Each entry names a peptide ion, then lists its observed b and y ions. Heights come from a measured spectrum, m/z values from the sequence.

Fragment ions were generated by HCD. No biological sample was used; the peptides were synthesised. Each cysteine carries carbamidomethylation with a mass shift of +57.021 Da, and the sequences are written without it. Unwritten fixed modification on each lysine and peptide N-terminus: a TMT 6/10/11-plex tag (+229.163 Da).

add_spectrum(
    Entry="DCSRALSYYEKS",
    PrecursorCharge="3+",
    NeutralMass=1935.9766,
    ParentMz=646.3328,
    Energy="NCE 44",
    mz=[106.050,345.197,374.684,410.203,463.308,466.745,505.228,510.261,591.792,592.260,592.350,673.324,737.845,748.361,755.414,796.901,819.398,916.474,918.477,1005.509,1019.514,1182.578,1474.683],
    height=[4.0,100.0,57.0,7.0,72.0,6.0,47.0,17.0,11.0,29.0,39.0,11.0,11.0,7.0,32.0,7.0,5.0,10.0,14.0,13.0,5.0,3.0,5.0],
    ann=["y1","b1","b4 2+","b5 2+","y2","b6 2+","b2","b7 2+","b8 2+","b3","y3","b9 2+","b10 2+","b4","y4","y11 2+","b5","b11 2+","y5","y6","b7","b8","b10"]
)

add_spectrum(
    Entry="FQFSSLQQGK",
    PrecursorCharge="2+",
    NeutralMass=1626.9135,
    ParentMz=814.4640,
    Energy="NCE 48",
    mz=[376.276,377.239,433.297,505.297,561.356,652.366,689.414,739.398,802.498,826.430,889.530,939.514,976.562,1067.572,1123.631],
    height=[19.0,100.0,41.0,90.0,17.0,26.0,8.0,28.0,3.0,23.0,2.0,5.0,3.0,3.0,2.0],
    ann=["y1","b1","y2","b2","y3","b3","y4","b4","y5","b5","y6","b6","y7","b7","y8"]
)

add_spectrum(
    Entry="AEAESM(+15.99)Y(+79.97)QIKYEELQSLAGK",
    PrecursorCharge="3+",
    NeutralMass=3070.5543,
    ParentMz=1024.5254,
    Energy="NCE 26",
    mz=[301.207,376.276,430.250,433.297,501.287,504.334,602.343,617.418,630.330,704.450,832.509,853.417,862.503,864.397,919.045,934.949,945.593,999.470,1063.992,1074.636,1120.534,1184.563,1221.623,1284.621,1320.139,1321.663,1366.742],
    height=[17.0,35.0,37.0,100.0,25.0,98.0,12.0,40.0,46.0,53.0,52.0,79.0,67.0,16.0,15.0,57.0,54.0,70.0,69.0,47.0,65.0,53.0,48.0,40.0,71.0,31.0,39.0],
    ann=["b1","y1","b2","y2","b3","y3","y9 2+","y4","b4","y5","y6","b10 2+","y11 2+","b6","y12 2+","b11 2+","y7","b12 2+","b13 2+","y8","b14 2+","b15 2+","y16 2+","b17 2+","b18 2+","y18 2+","y10"]
)

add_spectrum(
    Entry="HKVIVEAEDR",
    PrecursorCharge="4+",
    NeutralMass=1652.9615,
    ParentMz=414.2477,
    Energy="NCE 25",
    mz=[175.119,184.118,242.167,245.616,275.190,290.146,312.885,345.908,359.672,362.747,367.229,388.922,412.281,419.188,468.823,490.226,518.358,582.879,618.397,619.268,718.337,831.421],
    height=[18.0,5.0,4.0,2.0,16.0,12.0,8.0,2.0,1.0,37.0,2.0,1.0,100.0,14.0,76.0,36.0,22.0,10.0,2.0,45.0,20.0,2.0],
    ann=["y1","b1 2+","b2 3+","y4 2+","b3 3+","y2","b4 3+","b5 3+","y6 2+","b2 2+","b1","b6 3+","b3 2+","y3","b4 2+","y4","b5 2+","b6 2+","b7 2+","y5","y6","y7"]
)

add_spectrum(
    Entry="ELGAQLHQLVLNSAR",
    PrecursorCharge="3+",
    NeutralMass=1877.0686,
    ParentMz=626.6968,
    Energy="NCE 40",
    mz=[175.119,246.156,333.188,359.213,447.231,472.297,489.782,519.296,529.318,553.811,560.315,600.355,610.353,659.383,659.888,728.414,772.468,841.498,900.526,978.557,1037.585,1150.669],
    height=[32.0,5.0,6.0,25.0,12.0,16.0,14.0,3.0,50.0,19.0,23.0,64.0,6.0,30.0,2.0,100.0,38.0,34.0,32.0,2.0,10.0,2.0],
    ann=["y1","y2","y3","b1","y4","b2","b7 2+","y9 2+","b3","b8 2+","y5","b4","b9 2+","y6","b10 2+","b5","y7","b6","y8","b7","y9","y10"]
)

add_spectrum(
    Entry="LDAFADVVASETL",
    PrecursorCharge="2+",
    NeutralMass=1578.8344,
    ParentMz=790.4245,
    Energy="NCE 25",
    mz=[132.102,233.150,362.192,449.224,458.281,520.261,529.318,619.330,676.387,747.424,862.451,961.519,1060.588,1131.625,1218.657,1347.699],
    height=[5.2,46.5,6.9,6.9,3.4,8.6,3.4,5.2,5.2,10.3,67.2,100.0,82.7,62.1,15.5,13.8],
    ann=["y1","y2","y3","y4","b2","y5","b3","y6","b4","b5","b6","b7","b8","b9","b10","b11"]
)

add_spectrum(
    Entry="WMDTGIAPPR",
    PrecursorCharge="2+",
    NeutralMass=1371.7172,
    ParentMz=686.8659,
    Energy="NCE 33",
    mz=[175.119,272.172,369.224,416.250,440.262,547.290,610.367,662.317,711.415,820.386,826.442,933.470,957.482,1004.507],
    height=[22.0,6.0,31.0,33.0,12.0,12.0,9.0,91.0,100.0,22.0,11.0,27.0,24.0,45.0],
    ann=["y1","y2","y3","b1","y4","b2","y6","b3","y7","b5","y8","b6","y9","b7"]
)

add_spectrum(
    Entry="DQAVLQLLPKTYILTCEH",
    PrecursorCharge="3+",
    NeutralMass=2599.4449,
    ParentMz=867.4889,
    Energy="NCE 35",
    mz=[156.077,285.119,345.197,445.150,544.293,546.198,643.361,659.282,745.897,756.445,782.995,833.519,884.504,915.050,971.593,997.588,1028.135,1078.658,1110.672,1223.195,1490.787],
    height=[100.0,20.0,15.0,16.0,23.0,21.0,51.0,11.0,10.0,31.0,22.0,18.0,58.0,30.0,39.0,35.0,21.0,21.0,28.0,16.0,15.0],
    ann=["y1","y2","b1","y3","b3","y4","b4","y5","y10 2+","b5","b10 2+","b11 2+","b6","b12 2+","b13 2+","b7","b14 2+","b15 2+","b8","b17 2+","y10"]
)

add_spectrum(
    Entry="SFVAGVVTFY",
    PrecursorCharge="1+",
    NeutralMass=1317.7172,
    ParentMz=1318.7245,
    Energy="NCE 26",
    mz=[317.202,464.271,563.339,634.376,691.398,790.466,889.534,990.582,1137.651],
    height=[3.0,9.0,28.0,33.0,29.0,92.0,100.0,59.0,30.0],
    ann=["b1","b2","b3","b4","b5","b6","b7","b8","b9"]
)

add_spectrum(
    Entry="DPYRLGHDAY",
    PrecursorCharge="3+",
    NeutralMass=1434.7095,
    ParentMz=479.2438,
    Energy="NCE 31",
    mz=[182.081,253.118,345.197,381.211,437.753,442.250,466.264,534.793,546.267,592.307,605.313,627.825,831.411,931.520,994.474],
    height=[23.0,6.0,72.0,5.0,2.0,4.0,32.0,55.0,9.0,100.0,3.0,19.0,1.0,2.0,1.0],
    ann=["y1","y2","b1","b4 2+","b5 2+","b2","b6 2+","b7 2+","y9 2+","b8 2+","b3","b9 2+","y7","b6","y8"]
)

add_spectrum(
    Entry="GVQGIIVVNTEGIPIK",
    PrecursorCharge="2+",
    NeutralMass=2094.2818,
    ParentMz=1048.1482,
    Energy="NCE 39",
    mz=[287.192,376.276,386.260,489.360,514.319,571.340,586.413,684.424,699.497,756.518,797.508,885.561,896.577,986.608,995.645,1100.651,1109.688,1199.720,1210.736,1298.788,1339.778,1396.800,1411.872,1509.884],
    height=[11.0,39.0,16.0,4.0,17.0,28.0,100.0,41.0,3.0,7.0,39.0,3.0,30.0,2.0,14.0,3.0,5.0,3.0,2.0,2.0,3.0,7.0,1.0,3.0],
    ann=["b1","y1","b2","y2","b3","b4","y3","b5","y4","y5","b6","y6","b7","y7","b8","y8","b9","y9","b10","y10","b11","b12","y11","b13"]
)

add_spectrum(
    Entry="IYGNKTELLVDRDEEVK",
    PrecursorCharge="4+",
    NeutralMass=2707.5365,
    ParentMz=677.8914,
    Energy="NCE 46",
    mz=[343.254,376.276,475.344,502.782,506.318,517.824,560.296,563.339,568.347,604.387,609.830,632.869,659.379,666.372,677.382,689.411,702.393,722.914,733.429,735.083,745.953,778.430,787.435,789.437,795.487,837.959,848.456,853.000,1004.557,1119.584,1218.653,1444.821],
    height=[73.0,95.0,52.0,36.0,26.0,25.0,4.0,17.0,21.0,29.0,4.0,100.0,5.0,8.0,22.0,47.0,5.0,12.0,28.0,2.0,22.0,3.0,4.0,5.0,5.0,5.0,31.0,9.0,7.0,3.0,3.0,3.0],
    ann=["b1","y1","y2","y6 2+","b2","b5 2+","y7 2+","b3","b6 2+","y3","y8 2+","b7 2+","b13 3+","y9 2+","b4","b8 2+","b14 3+","y10 2+","y4","y15 3+","b9 2+","b16 3+","y11 2+","y16 3+","b10 2+","y12 2+","y5","b11 2+","y6","y7","y8","y10"]
)